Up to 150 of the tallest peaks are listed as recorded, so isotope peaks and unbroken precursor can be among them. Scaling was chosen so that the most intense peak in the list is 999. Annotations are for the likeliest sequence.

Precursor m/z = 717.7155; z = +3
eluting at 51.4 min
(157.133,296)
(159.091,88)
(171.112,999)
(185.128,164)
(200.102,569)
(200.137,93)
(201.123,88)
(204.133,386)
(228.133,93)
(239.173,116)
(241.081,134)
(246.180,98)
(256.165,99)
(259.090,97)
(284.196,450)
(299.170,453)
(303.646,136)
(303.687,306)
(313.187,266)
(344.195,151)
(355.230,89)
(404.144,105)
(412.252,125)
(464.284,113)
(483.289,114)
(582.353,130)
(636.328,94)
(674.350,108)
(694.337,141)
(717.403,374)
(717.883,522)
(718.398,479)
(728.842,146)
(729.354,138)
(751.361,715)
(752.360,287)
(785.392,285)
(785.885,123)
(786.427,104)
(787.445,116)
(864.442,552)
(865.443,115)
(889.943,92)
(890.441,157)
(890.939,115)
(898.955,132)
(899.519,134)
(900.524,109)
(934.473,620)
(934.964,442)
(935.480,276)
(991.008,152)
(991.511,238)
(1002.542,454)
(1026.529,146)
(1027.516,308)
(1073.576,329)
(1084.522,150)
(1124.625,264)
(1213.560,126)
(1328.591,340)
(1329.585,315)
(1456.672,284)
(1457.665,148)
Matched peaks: y2 = 246.180, y4 = 464.284, y5 = 636.328, y6 = 751.361, y7 = 864.442, y8 = 1027.516, y9 = 1084.522, y10 = 1213.560, y11 = 1328.591, y12 = 1456.672, y12^2 = 728.842, y13^2 = 785.392, y15^2 = 898.955, y16^2 = 934.473, y17^2 = 991.008, y18^2 = 1026.529, b2 = 171.112, b3 = 284.196, b4 = 355.230, b5 = 483.289, b6 = 582.353, b11 = 1124.625, y15-H2O^2 = 889.943, y15-NH3^2 = 890.441, int AI-CO = 157.133, int AI = 185.128, int AQ = 200.102, int QV-CO = 200.137, int QV = 228.133, int AIA = 256.165, int AQV = 299.170, int IAQ = 313.187, int IAQV = 412.252, y6 13C = 752.360, y7 13C = 865.443, y15-NH3^2 13C = 890.939, y17^2 13C = 991.511, y11 13C = 1329.585, y12 13C = 1457.665
Peptide: VAIAQVLKDEGYIDD(cam)FAVK
Match confidence: 0.80
Other contenders: VAIAQVLKDEGYID(cam)DFAVK - 0.05
Positional isomers that this scan does not fully resolve.

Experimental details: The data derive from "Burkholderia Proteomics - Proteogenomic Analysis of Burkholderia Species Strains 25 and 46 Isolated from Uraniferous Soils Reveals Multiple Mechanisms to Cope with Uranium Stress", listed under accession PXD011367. Taxonomy: Burkholderia sp. H5.7(2011). Sample details: strain: SRS-46; genome: SAMN08567954; material: cells; treatment: untreated (no uranium); dose: 0 µM uranium; time: 1 day; medium: 4 M medium with 0.04% yeast extract. Digested with trypsin. For these measurements the instrument was Q Exactive.